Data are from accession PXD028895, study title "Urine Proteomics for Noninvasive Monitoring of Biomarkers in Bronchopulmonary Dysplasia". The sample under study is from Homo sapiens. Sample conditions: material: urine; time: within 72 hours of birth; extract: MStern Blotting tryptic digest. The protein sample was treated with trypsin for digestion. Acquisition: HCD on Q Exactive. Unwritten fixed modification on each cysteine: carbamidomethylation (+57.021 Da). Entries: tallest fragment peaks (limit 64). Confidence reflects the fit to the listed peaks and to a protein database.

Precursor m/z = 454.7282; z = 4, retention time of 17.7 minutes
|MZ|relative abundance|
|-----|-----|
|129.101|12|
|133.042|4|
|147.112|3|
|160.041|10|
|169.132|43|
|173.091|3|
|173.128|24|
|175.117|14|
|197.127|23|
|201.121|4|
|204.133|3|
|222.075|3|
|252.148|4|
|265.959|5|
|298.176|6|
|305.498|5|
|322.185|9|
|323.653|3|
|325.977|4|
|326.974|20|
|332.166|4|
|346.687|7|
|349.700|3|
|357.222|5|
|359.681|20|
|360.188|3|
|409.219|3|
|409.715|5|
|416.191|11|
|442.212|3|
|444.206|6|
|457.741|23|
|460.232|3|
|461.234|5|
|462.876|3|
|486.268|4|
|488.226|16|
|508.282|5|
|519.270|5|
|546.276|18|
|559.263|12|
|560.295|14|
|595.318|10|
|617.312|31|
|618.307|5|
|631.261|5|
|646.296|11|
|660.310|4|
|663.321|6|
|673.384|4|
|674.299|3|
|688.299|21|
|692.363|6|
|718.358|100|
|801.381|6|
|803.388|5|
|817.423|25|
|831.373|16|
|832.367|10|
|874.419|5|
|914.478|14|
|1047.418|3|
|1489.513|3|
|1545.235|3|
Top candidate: SLRECQGAPVTASHFR
Estimated confidence: 0.99
Alternatives: -
Chemical formula: C76H122N26O24S | Precursor mass error: -0.5 ppm | Intensity explained: 65% | Protein match: Cartilage intermediate layer protein 2 (CILP2, Q8IUL8) | Measured neutral mass: 1814.884 Da | Order not shown by the fragments: S1-L2, Q6-G7, S13-H14
Peak labels:
| m/z | ion |
|---|---|
| 718.36 | y6 |
| 169.13 | PV-CO internal |
| 617.31 | y5 |
| 817.42 | y7 |
| 173.13 | a2 |
| 457.74 | y8²⁺ |
| 197.13 | PV internal |
| 359.68 | y6²⁺ |
| 546.28 | y4 |
| 831.37 | b7 |
| 914.48 | y8 |
| 175.12 | y1 |
| 559.26 | LREC internal |
| 646.30 | b5 |
| 416.19 | b7²⁺ |
| 322.19 | y2 |
| 298.18 | PVT internal |
| 444.21 | y12³⁺ |
| 305.50 | y8³⁺ |
| 357.22 | b3 |
| 201.12 | b2 |
| 133.04 | immonium C(cam) |
| 486.27 | b4 |
| 409.22 | y7²⁺ |
| 323.65 | b5²⁺ |
| 442.21 | y3-NH3 |
| 173.09 | TA internal |